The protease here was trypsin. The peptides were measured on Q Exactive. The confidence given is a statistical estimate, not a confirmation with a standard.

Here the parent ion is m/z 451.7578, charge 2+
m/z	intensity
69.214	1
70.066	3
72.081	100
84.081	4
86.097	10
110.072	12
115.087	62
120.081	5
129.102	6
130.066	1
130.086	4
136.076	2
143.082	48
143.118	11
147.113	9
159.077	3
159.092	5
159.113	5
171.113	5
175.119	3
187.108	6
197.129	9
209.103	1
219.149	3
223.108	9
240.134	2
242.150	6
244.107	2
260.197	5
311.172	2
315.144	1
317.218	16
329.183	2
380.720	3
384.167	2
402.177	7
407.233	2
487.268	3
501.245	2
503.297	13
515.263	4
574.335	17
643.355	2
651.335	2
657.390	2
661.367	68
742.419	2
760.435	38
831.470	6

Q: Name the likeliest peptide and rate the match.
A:
#1 AAVSAWGLK 99%

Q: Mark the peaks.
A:
m/z 147.113: y1
m/z 260.197: y2
m/z 317.218: y3
m/z 503.297: y4
m/z 574.335: y5
m/z 661.367: y6
m/z 760.435: y7
m/z 380.720: y7++
m/z 831.470: y8
m/z 143.082: b2
m/z 242.150: b3
m/z 329.183: b4
m/z 129.102: y1-H2O
m/z 130.086: y1-NH3
m/z 643.355: y6-H2O
m/z 742.419: y7-H2O
m/z 407.233: y8-H2O++
m/z 311.172: b4-H2O
m/z 115.087: a2
m/z 143.118: AV-CO internal
m/z 159.077: SA internal
m/z 159.113: VS-CO internal
m/z 171.113: AV internal
m/z 187.108: VS internal
m/z 244.107: WG internal
m/z 315.144: AWG internal
m/z 402.177: SAWG internal
m/z 72.081: Imm-V
m/z 84.081: Imm-K-NH3
m/z 86.097: Imm-L/I
m/z 159.092: Imm-W

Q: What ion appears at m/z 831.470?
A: For m/z 831.470, the assignment is y8: the last 8 residues (AVSAWGLK), charge 1+.

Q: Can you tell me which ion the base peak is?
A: The annotation at m/z 72.081 is Imm-V, which stands for the immonium ion of valine.

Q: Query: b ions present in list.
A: b2, b3 and b4.